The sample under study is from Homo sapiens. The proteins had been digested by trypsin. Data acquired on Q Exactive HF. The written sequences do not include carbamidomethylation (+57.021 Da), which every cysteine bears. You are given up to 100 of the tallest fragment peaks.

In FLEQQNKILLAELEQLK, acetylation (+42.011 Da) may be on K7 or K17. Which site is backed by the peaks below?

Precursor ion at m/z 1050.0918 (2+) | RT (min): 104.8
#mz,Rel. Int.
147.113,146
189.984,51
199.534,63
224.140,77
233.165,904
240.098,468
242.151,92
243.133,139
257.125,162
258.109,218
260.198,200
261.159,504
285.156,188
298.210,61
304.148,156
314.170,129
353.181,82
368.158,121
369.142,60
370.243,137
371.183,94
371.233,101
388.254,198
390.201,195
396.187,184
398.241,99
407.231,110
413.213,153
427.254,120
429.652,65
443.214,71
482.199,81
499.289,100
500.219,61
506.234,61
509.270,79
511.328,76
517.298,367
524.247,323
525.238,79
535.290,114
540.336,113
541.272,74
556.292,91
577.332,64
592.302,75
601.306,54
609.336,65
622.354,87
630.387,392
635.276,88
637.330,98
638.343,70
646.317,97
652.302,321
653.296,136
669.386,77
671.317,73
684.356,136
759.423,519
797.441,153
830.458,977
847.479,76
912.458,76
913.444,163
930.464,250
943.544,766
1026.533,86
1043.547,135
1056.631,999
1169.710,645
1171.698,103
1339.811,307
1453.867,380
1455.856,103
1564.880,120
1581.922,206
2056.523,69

When tested against y7 at 830.458, y8 at 943.544 and y9 at 1056.631, the placement at K7 holds and the placement at K17 does not. It is on K7, making the peptide FLEQQNK(ac)ILLAELEQLK.

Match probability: 0.99
Matched peaks:
- y1, 147.113
- y2, 260.198
- y3, 388.254
- y4, 517.298
- y5, 630.387
- y6, 759.423
- y7, 830.458
- y8, 943.544
- y9, 1056.631
- y10, 1169.710
- y11, 1339.811
- y12, 1453.867
- y13, 1581.922
- b2, 261.159
- b3, 390.201
- b5, 646.317
- b7, 930.464
- b8, 1043.547
- y3-H2O, 370.243
- y3-NH3, 371.233
- y4-H2O, 499.289
- b7-H2O, 912.458
- b7-NH3, 913.444
- b8-NH3, 1026.533
- b13-H2O, 1564.880
- a2, 233.165
- int EQ-H2O, 240.098
- int QL, 242.151
- int LE, 243.133
- int QQ, 257.125
- int EQ, 258.109
- int NK(ac), 285.156
- int LLA, 298.210
- int LAE, 314.170
- int NK(ac)I, 398.241
- int QNK(ac), 413.213
- int LLAE, 427.254
- int AELE, 443.214
- int QQNK(ac), 541.272